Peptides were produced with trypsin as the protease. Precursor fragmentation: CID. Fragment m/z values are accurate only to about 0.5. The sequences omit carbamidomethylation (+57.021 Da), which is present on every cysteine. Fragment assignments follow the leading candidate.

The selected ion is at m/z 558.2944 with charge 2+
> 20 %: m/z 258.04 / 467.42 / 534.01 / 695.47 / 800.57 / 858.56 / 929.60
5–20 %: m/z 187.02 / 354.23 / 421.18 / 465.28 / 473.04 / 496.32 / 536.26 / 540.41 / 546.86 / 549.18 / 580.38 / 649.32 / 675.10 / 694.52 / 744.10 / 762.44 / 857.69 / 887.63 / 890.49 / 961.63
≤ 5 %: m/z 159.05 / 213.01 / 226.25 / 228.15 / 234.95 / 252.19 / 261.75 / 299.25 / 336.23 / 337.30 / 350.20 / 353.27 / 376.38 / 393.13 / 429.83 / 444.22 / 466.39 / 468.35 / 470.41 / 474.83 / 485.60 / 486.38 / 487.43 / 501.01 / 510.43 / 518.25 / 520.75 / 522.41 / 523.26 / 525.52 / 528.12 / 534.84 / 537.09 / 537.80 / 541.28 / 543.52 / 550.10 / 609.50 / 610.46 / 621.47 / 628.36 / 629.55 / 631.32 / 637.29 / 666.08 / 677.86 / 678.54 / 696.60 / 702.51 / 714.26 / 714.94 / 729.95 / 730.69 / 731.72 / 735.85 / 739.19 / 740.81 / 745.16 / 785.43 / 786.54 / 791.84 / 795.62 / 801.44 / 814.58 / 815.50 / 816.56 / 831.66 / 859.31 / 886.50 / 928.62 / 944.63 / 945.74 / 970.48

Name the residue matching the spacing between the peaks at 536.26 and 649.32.
The gap equals 113.06 and corresponds to leucine or isoleucine (L/I), which has a residue mass of 113.08.

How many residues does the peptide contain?
It has 10 residues.

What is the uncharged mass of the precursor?
1114.574 Da; that is (m/z − 1.00728) times 2.

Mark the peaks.
226.25 [y2], 354.23 [y3], 467.42 [y4], 580.38 [y5], 695.47 [y6], 858.56 [y7], 929.60 [y8], 465.28 [y8²⁺], 187.02 [b2], 258.04 [b3], 421.18 [b4], 536.26 [b5], 649.32 [b6], 762.44 [b7], 890.49 [b8], 961.63 [b9], 336.23 [y3-H2O], 337.30 [y3-NH3], 518.25 [b5-H2O], 631.32 [b6-H2O], 159.05 [a2], 393.13 [a4], 549.18 [parent-H2O²⁺], 468.35 [y4 13C], 537.09 [b5 13C], 696.60 [y6 13C]

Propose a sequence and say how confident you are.
DAAYDIIQAK(+8.01)
Match confidence: 0.99
Close rivals: none